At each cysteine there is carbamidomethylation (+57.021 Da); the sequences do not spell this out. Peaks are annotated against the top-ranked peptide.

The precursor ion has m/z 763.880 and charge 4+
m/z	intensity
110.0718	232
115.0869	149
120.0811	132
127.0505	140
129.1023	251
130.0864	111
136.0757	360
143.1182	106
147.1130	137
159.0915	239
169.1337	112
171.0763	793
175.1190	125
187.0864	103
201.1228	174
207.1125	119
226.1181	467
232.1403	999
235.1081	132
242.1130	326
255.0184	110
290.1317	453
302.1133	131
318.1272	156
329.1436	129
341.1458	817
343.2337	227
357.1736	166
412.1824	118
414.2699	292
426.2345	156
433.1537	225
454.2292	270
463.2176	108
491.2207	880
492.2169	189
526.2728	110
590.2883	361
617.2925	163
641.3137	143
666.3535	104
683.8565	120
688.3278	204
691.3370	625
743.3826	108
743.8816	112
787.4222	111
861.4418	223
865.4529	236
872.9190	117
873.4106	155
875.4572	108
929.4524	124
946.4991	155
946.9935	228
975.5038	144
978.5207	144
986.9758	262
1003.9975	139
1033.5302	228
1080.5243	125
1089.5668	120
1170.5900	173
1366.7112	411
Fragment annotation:
175.1190	y1+
232.1403	y2+
491.2207	y5+
590.2883	y6+
691.3370	y7+
875.4572	y9+
1033.5302	y11+
1170.5900	y12+
1366.7112	y14+
683.8565	y14++
861.4418	y17++
946.4991	y19++
1003.9975	y20++
357.1736	b4+
743.3826	y15-H2O++
743.8816	y15-NH3++
171.0763	b2-H2O+
242.1130	b3-H2O+
1080.5243	b21-H2O++
201.1228	int. TV
207.1125	int. YA-CO
226.1181	int. PQ
235.1081	int. YA
341.1458	int. PQD
412.1824	int. APQD
454.2292	int. PQDI
463.2176	int. DIYA
617.2925	int. PQDIY
688.3278	int. PQDIYA
110.0718	imm(H)
120.0811	imm(F)
136.0757	imm(Y)
946.9935	y19++ isotope
ID: TSAPQDIYAVN[Deamidated]GIAFHPVHGTLATVGSDGR
Reliability: 90%
Modified residues: deamidation on N11 | Molecular formula: C134H206N38O44 | Bonds covered: 13 of 29 | Protein's organism: Homo sapiens | Neutral mass: 3051.491 Da

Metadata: Sample organism: Homo sapiens. The peptide ions were fragmented by HCD.